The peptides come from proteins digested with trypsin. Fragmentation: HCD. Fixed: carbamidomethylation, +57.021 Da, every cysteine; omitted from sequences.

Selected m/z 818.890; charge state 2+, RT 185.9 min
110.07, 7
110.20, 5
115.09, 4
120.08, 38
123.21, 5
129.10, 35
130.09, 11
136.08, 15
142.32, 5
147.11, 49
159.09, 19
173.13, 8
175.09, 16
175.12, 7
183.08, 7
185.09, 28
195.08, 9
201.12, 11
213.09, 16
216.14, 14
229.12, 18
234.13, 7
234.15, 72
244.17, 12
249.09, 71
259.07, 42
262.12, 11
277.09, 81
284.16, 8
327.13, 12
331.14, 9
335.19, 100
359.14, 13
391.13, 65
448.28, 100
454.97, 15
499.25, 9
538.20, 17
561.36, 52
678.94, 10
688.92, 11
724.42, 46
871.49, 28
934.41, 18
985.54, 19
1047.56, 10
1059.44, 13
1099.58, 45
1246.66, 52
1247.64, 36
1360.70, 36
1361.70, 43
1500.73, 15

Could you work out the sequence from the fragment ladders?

Converting the precursor at m/z 818.890 (2+) to neutral mass gives 1635.765 Da.

Beginning at water plus a proton (19.018), read the y ions from the C-terminus:
y1 147.11: +128.09 = K
y2 234.15: +87.04 = S
y3 335.19: +101.04 = T
y4 448.28: +113.09 = L/I
y5 561.36: +113.08 = L/I
y6 724.42: +163.06 = Y
y7 871.49: +147.07 = F
y8 985.54: +114.05 = N
y9 1099.58: +114.04 = N
y10 1246.66: +147.08 = F
y11 1360.70: +114.04 = N
MH+ minus the last y ion: 276.07 = maybe E + M(+15.99); order not shown

b series (read from the N-terminus; start 1.007, a proton):
b2 277.09: +276.08 = maybe E + M(+15.99); order not shown
b3 391.13: +114.04 = N
b4 538.20: +147.07 = F

These singly charged ions give only part of the sequence: [276.08]NFNNFYLLTSK. Read L as L or I.

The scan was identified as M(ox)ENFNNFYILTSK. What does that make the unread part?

276.08: M(ox)E, 276.078 by calculation
Peptide mass: 1635.760 Da (calculated).

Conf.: almost certain
What each peak is: 147.11 [y1]; 234.15 [y2]; 335.19 [y3]; 448.28 [y4]; 561.36 [y5]; 724.42 [y6]; 871.49 [y7]; 985.54 [y8]; 1099.58 [y9]; 1246.66 [y10]; 1360.70 [y11]; 277.09 [b2]; 391.13 [b3]; 538.20 [b4]; 129.10 [y1-H2O]; 130.09 [y1-NH3]; 216.14 [y2-H2O]; 213.09 [b2-CH4SO]; 259.07 [b2-H2O]; 327.13 [b3-CH4SO]; 249.09 [a2]; 234.13 [int(NF-CO)]; 262.12 [int(NF)]; 120.08 [F immonium]; 136.08 [Y immonium]; 1361.70 [y11 isotope]